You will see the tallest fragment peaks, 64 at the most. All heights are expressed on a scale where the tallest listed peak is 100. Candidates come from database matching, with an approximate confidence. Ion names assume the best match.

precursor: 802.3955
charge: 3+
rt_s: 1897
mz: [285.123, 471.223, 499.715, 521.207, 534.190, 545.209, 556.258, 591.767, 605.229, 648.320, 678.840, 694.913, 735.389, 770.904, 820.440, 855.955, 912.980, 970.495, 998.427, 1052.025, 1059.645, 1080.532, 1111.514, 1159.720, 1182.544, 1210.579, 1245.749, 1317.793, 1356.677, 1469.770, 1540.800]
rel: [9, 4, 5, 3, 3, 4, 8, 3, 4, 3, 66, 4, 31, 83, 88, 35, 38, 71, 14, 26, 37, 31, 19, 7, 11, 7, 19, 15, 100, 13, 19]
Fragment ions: y13 1356.677, y13^2 678.840, y14 1469.770, y14^2 735.389, y15 1540.800, y15^2 770.904, y16^2 820.440, y17^2 855.955, y18^2 912.980, y19^2 970.495, y20^2 1052.025, y21^2 1080.532, b4-H2O 285.123
Peptide matches:
1) GSTGYDNAVALPAGGRGDEEELVK (high)
Calculated mass: 2404.1506 Da
Intensity explained: 78%
Backbone bonds with an ion: 9 of 23
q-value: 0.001
Protein: Oxygen-evolving enhancer protein 1-1, chloroplastic (PSBO1, P23321)
Protein's organism: Arabidopsis thaliana
Precursor neutral mass: 2404.165 Da

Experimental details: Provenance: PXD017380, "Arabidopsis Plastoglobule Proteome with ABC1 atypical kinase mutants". Species of origin: Arabidopsis thaliana. Experimental condition: strain: Col-0; time: 2.5 weeks growth; medium: soil, 16 hour photoperiod. Protease: trypsin. The instrument was Q Exactive.